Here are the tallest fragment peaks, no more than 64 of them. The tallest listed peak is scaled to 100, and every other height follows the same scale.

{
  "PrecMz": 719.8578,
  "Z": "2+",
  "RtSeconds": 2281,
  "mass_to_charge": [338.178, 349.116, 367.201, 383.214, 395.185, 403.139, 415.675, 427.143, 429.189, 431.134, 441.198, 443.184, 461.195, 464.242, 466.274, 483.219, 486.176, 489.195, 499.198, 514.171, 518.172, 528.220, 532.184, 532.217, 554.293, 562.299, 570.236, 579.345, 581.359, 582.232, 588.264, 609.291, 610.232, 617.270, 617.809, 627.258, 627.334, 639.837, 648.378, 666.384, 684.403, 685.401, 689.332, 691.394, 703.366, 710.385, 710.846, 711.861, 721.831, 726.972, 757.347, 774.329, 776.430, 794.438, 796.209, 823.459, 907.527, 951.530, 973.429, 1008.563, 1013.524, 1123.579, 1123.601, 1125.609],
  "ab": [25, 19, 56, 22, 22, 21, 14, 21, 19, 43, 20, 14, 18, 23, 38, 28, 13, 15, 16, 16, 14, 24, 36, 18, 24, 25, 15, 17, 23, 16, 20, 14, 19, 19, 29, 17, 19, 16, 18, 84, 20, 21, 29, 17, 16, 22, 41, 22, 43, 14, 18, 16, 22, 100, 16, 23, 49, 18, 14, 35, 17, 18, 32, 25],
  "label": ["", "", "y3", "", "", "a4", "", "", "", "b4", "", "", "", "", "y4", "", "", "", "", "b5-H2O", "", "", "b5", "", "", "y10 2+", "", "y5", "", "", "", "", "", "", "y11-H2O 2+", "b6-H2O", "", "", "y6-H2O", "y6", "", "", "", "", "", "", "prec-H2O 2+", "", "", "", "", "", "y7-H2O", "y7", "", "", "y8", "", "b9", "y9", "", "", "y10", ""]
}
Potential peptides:
  DAEDTLQSLVHT(-h2o)K (prob. 75%)
Neutral mass: 1437.701 Da

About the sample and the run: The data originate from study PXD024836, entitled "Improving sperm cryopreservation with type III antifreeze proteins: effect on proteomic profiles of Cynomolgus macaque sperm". Experimental condition: organism: Macaca fascicularis; material: sperm. The peptides result from digestion with trypsin. Spectra from timsTOF Pro.